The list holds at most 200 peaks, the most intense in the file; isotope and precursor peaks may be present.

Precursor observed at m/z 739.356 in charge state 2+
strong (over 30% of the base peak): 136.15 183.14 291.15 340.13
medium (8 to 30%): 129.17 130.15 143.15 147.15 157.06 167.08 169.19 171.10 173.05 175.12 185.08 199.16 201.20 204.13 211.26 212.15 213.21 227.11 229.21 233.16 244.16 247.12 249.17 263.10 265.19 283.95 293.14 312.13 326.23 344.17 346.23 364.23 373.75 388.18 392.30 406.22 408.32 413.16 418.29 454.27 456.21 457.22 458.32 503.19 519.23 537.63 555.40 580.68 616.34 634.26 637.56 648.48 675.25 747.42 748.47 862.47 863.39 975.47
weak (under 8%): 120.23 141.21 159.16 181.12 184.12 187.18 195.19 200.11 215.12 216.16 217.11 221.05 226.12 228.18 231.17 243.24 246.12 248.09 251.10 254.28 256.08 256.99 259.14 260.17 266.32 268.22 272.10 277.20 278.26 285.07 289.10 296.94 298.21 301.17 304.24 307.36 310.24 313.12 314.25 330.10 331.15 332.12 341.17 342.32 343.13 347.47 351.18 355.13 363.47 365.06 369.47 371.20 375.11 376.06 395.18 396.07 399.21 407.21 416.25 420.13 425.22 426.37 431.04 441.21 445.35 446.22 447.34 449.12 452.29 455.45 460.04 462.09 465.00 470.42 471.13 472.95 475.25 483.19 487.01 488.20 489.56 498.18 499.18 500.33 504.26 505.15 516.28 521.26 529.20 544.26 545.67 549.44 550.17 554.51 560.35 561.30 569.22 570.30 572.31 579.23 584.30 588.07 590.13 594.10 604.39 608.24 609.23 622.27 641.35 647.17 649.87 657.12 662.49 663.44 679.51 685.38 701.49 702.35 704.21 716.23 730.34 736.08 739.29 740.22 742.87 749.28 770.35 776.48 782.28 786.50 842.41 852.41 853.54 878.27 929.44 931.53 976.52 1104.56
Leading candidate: (-17.03)-QVEYLDLDLDSGK
Confidence in the match: confident
Close rivals: n/a
PTMs: ammonia loss on the N-terminus; Molecular formula: C65H100N14O25; Theoretical neutral mass: 1476.6984 Da; Taxon: Mus musculus; Measured neutral mass: 1476.697 Da
Identified fragments: 129.17 is y1-H2O+ | 136.15 is Imm-Y | 147.15 is y1+ | 183.14 is a2+ | 204.13 is y2+ | 291.15 is y3+ | 312.13 is a3+ | 340.13 is b3+ | 388.18 is y4-H2O+ | 406.22 is y4+ | 407.21 is y4+ isotope | 475.25 is a4+ | 503.19 is b4+ | 519.23 is y5+ | 616.34 is b5+ | 634.26 is y6+ | 747.42 is y7+ | 748.47 is y7+ isotope | 862.47 is y8+ | 863.39 is y8+ isotope | 975.47 is y9+ | 976.52 is y9+ isotope

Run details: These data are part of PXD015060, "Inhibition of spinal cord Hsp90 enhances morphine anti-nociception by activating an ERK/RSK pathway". Sample source (organism): Mus musculus. The study asks how inhibiting Hsp90 in the spinal cord changes mu-opioid receptor signaling and morphine pain relief in mice. For proteomics, spinal cord lysates from mice treated intrathecally with the Hsp90 inhibitor 17-AAG or with vehicle (3 mice each) were compared by label-free quantitative proteomics. Sample details: material: spinal cord lysate; extract: SDS-PAGE gel slice, in-gel trypsin digest. Spectra from Orbitrap Fusion Lumos. The fragment scans are low resolution (about ±0.5 m/z).